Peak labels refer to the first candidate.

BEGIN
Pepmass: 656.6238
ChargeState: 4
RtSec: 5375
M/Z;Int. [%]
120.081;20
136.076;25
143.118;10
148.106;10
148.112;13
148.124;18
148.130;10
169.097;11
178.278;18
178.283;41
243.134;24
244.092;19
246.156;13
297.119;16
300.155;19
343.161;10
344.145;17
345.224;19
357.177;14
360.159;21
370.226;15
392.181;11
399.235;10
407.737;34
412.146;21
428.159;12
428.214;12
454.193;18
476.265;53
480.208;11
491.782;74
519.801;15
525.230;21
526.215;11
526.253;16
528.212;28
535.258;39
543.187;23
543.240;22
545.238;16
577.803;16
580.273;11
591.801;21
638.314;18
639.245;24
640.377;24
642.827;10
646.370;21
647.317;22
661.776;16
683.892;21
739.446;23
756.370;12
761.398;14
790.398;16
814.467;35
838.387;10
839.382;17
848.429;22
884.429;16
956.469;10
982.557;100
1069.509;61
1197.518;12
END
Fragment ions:
y8: 814.467
y8++: 407.737
y10: 982.557
y10++: 491.782
b4: 399.235
b6: 640.377
b7: 739.446
b7++: 370.226
b10++: 519.801
int. LDA: 300.155
int. DVAA: 357.177
int. LDY: 392.181
immonium Y: 136.076
Best match: NKGVQLVLDAVLDYLPAPTDVAAIK (confidence 90%)
Modifications: none
Monoisotopic mass: 2622.4633 Da
Explained intensity: 29%
Bonds covered: 6 of 24
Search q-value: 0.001
Source protein: Elongation factor G (fusA, P80868)
Residues: 264-288
Protein's organism: Bacillus subtilis
Observed mass: 2622.466 Da

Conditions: Sampled organism(s): Bacillus subtilis subsp. subtilis str. 168. Recorded for this sample: strain: 168; material: cells, soluble proteome; treatment: in-cell crosslinking with DSSO; extract: crosslinked peptides enriched by cation exchange and size exclusion chromatography. Digest: trypsin. MS used: Orbitrap Fusion Lumos.